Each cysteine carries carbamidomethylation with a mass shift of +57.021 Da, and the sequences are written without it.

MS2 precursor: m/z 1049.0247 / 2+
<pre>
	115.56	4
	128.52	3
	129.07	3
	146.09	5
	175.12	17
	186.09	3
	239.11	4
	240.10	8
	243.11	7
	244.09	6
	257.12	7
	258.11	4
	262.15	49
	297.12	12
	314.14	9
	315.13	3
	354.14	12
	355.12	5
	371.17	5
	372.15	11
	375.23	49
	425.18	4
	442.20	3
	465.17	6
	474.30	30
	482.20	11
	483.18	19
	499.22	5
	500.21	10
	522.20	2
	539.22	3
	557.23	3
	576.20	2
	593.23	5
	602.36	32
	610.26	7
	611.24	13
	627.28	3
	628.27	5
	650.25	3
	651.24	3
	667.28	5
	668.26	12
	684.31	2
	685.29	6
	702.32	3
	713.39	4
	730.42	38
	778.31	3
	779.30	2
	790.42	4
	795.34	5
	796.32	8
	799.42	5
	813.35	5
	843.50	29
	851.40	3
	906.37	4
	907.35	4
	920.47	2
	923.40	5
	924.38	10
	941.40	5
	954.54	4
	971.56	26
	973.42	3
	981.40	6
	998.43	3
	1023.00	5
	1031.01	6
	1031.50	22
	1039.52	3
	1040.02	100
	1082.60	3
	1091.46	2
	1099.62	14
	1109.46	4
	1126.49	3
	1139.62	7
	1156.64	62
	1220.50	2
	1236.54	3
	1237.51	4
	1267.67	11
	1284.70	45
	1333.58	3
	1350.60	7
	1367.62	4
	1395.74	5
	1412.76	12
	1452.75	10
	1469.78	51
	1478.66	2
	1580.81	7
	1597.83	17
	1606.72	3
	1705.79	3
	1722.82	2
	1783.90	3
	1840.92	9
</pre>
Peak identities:
* 175.12 = y1 +R
* 262.15 = y2 +S
* 375.23 = y3 +I
* 474.30 = y4 +V
* 602.36 = y5 +Q
* 730.42 = y6 +Q
* 843.50 = y7 +L
* 971.56 = y8 +Q
* 1099.62 = y9 +Q
* 1156.64 = y10 +G
* 1284.70 = y11 +Q
* 1412.76 = y12 +Q
* 1469.78 = y13 +G
* 1597.83 = y14 +Q
* 799.42 = y14^2
* 1783.90 = y16 +GQ(deam)
* 1840.92 = y17 +G
* 257.12 = b2 +QQ
* 314.14 = b3 +G
* 371.17 = b4 +G
* 500.21 = b5 +Q(deam)
* 628.27 = b6 +Q
* 685.29 = b7 +G
* 813.35 = b8 +Q
* 941.40 = b9 +Q
* 998.43 = b10 +G
* 1126.49 = b11 +Q
* 1367.62 = b13 +QL
* 1722.82 = b16 +QQV
* 713.39 = y6-NH3
* 954.54 = y8-NH3
* 1082.60 = y9-NH3
* 1139.62 = y10-NH3
* 1267.67 = y11-NH3
* 1395.74 = y12-NH3
* 1452.75 = y13-NH3
* 1580.81 = y14-NH3
* 790.42 = y14-H2O^2
* 239.11 = b2-H2O
* 240.10 = b2-NH3
* 297.12 = b3-NH3
* 354.14 = b4-NH3
* 482.20 = b5-H2O
* 483.18 = b5-NH3
* 610.26 = b6-H2O
* 611.24 = b6-NH3
* 667.28 = b7-H2O
* 668.26 = b7-NH3
* 795.34 = b8-H2O
* 796.32 = b8-NH3
* 923.40 = b9-H2O
* 924.38 = b9-NH3
* 981.40 = b10-NH3
* 1109.46 = b11-NH3
* 1236.54 = b12-H2O
* 1237.51 = b12-NH3
* 1350.60 = b13-NH3
* 1478.66 = b14-NH3
* 1606.72 = b15-NH3
* 1705.79 = b16-NH3
* 1040.02 = parent-H2O^2
* 186.09 = internal QG
* 243.11 = internal QGG
* 244.09 = internal GGQ(deam)
* 258.11 = internal Q(deam)Q
* 315.13 = internal GQ(deam)Q
* 372.15 = internal QGGQ(deam)
* 442.20 = internal QGQQ
Sequence: QQGGQ(deam)QGQQGQQLQQVISR
Match confidence: likely, 80%
Next best: another sequence or form (unlikely, 20%)
Precursor neutral mass: 2096.035 Da

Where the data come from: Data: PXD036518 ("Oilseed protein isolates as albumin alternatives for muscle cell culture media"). Sample details: organism: Brassica napus; material: rapeseed protein isolate; extract: alkaline extraction, acid precipitation, soluble at pH 7.2, ultrafiltration 3 kDa. Cleavage enzyme: trypsin. Mass spectrometer: Orbitrap Exploris 480. Fragmentation method: HCD.